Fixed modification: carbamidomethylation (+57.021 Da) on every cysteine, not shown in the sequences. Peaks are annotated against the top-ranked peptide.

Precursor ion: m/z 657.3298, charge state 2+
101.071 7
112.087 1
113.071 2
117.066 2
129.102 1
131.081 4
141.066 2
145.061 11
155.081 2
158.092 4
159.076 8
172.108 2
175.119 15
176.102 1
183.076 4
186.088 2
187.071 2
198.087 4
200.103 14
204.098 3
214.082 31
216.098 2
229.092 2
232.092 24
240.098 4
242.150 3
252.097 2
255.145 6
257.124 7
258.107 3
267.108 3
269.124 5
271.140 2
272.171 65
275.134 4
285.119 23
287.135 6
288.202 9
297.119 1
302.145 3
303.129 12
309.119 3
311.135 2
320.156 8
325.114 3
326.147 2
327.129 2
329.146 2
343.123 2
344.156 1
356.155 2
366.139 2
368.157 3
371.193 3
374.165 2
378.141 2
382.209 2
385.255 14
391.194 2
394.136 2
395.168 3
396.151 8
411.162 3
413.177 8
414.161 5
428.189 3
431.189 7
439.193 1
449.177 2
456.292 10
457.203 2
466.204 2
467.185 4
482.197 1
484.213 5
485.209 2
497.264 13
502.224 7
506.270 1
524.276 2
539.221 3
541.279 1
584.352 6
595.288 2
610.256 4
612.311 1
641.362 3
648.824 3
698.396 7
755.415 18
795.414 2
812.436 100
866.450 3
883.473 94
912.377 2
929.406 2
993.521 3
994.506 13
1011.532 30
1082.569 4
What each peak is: 101.071 is imm. Q, 112.087 is imm. R-NH3, 117.066 is a2, 131.081 is int. SA-CO, 141.066 is int. SA-H2O, 145.061 is b2, 158.092 is y1-NH3, 159.076 is int. SA, 172.108 is int. AQ-CO, 175.119 is y1, 186.088 is int. AGG, 198.087 is int. GSA-H2O, 200.103 is int. AQ, 204.098 is a3, 214.082 is b3-H2O, 216.098 is int. GSA, 229.092 is int. GGN, 232.092 is b3, 255.145 is y2-NH3, 257.124 is int. QAG, 269.124 is int. SAQ-H2O, 271.140 is int. AQA, 272.171 is y2, 275.134 is a4, 285.119 is b4-H2O, 287.135 is int. SAQ, 303.129 is b4, 344.156 is int. GSAQ, 385.255 is y3, 413.177 is b5-H2O, 414.161 is b5-NH3, 431.189 is b5, 456.292 is y4, 484.213 is b6-H2O, 502.224 is b6, 506.270 is y10++, 584.352 is y5, 698.396 is y6, 755.415 is y7, 795.414 is y8-NH3, 812.436 is y8, 866.450 is y9-NH3, 883.473 is y9, 912.377 is b11-NH3, 929.406 is b11, 994.506 is y10-NH3, 1011.532 is y10, 1082.569 is y11
Proposed peptide: SGSAQAGGNQALPR
Certainty: secure
Theoretical neutral mass: 1312.6484 Da | Mass error: -2.5 ppm | Cleavages seen: 12 of 13 | From protein: Mannosyl-oligosaccharide glucosidase (MOGS, Q13724) | Position in protein: 338-351 | Protein's organism: Homo sapiens | Residues whose order the peaks leave open: S1-G2

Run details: Sample species: Homo sapiens. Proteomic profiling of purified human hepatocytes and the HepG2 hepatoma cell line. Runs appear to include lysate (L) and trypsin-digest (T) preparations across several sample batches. Experimental condition: method: Q Exactive, LC-MS/MS. The data were collected using HCD fragmentation.